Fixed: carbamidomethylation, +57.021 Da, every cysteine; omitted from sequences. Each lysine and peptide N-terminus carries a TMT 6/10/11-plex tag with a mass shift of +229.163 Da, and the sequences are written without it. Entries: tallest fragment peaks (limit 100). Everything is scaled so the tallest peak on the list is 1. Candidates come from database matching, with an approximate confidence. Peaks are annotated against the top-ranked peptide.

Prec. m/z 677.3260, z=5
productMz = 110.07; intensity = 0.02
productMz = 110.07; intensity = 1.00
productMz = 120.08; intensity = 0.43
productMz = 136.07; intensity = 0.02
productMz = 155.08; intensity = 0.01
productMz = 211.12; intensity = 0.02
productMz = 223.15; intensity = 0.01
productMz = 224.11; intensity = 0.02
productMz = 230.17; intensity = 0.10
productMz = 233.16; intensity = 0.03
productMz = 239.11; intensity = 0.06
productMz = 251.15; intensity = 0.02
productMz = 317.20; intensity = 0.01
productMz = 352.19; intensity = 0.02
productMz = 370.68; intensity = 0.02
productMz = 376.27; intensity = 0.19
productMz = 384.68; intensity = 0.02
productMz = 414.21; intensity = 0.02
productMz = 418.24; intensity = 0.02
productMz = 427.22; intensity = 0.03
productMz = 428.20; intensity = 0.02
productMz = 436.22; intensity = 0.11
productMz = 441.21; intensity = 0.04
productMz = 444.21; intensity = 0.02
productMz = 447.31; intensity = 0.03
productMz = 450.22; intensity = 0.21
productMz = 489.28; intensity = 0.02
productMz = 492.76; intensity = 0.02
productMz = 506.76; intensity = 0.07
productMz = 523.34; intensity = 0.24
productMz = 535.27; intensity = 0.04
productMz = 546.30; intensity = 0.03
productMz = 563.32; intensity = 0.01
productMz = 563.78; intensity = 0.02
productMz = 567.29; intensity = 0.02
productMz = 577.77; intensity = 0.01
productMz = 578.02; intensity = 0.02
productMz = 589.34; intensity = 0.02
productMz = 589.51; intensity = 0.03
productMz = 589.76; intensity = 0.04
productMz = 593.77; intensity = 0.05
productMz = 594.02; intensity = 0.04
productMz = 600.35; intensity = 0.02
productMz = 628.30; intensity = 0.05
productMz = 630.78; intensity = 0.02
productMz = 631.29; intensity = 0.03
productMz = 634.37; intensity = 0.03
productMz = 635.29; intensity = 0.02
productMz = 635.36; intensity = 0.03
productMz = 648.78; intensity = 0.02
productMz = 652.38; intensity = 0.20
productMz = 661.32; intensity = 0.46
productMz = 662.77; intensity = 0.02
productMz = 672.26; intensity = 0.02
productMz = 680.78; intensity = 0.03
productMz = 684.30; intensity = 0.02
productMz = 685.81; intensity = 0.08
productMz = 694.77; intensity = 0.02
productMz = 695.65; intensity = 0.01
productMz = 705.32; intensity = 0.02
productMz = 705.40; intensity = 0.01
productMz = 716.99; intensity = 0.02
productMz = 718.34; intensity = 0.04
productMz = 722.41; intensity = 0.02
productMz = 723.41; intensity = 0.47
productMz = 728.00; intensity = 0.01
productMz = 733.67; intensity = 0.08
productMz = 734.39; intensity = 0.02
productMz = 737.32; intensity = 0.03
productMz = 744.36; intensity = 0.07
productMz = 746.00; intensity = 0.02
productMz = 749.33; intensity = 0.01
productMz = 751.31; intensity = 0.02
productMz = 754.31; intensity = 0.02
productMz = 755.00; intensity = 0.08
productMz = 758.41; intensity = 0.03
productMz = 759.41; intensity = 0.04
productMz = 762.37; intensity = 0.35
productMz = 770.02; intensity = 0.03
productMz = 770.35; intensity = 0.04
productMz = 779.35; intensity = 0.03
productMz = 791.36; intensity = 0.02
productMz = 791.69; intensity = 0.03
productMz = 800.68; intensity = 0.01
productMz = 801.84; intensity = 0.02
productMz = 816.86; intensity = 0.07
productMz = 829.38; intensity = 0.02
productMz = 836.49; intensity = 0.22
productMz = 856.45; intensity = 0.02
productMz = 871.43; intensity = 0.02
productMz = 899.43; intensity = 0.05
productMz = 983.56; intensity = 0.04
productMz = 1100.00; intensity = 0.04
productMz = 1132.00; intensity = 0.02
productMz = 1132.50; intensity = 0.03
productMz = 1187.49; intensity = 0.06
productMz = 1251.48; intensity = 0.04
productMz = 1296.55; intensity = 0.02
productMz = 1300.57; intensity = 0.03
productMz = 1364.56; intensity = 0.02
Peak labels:
y1	376.27
y2	523.34
y3	652.38
y4	723.41
y5	836.49
y6	983.56
b1	317.20
b2	418.24
b3	489.28
b4	546.30
b5	661.32
b6	762.37
b7	899.43
b7(2+)	450.22
b8(2+)	506.76
b9(2+)	535.27
b10(2+)	563.78
b11(2+)	628.30
b12(2+)	685.81
b14(2+)	816.86
b18(3+)	716.99
b19(2+)	1132.00
b19(3+)	755.00
b20(3+)	800.68
y3-H2O	634.37
y4-H2O	705.40
b6-H2O	744.36
b7-H2O(2+)	441.21
a7	871.43
int(TH-CO)	211.12
int(HL-CO)	223.15
int(TH)	239.11
int(HL)	251.15
int(THL)	352.19
immonium H	110.07
immonium F	120.08
tag ion	230.17
b19(2+)+i	1132.50
Proposed sequence: STAGDTHLGGEDFDNRM[+15.9949]VNHFIAEFK
Probability correct: 99%
Modifications: oxidation on M17
Calculated monoisotopic mass: 3381.6454 Da
Precursor error: -15.3 ppm
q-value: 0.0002
Protein: Heat shock cognate 71 kDa protein (Hspa8, P63017)
Protein positions: 221-246
Species: Mus musculus
Measured neutral mass: 3381.594 Da
Order taken from the database: F13-D14, N15-V18

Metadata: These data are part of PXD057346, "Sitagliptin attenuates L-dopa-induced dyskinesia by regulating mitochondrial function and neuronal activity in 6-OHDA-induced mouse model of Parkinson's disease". The sample was prepared from Mus musculus. Sample details: run type: fraction series; material: striatum; mixed conditions: vehicle + L-dopa and sitagliptin + L-dopa; fraction: fraction 09. The digesting enzyme was trypsin. Instrument: Orbitrap Exploris 240; fragmentation: HCD.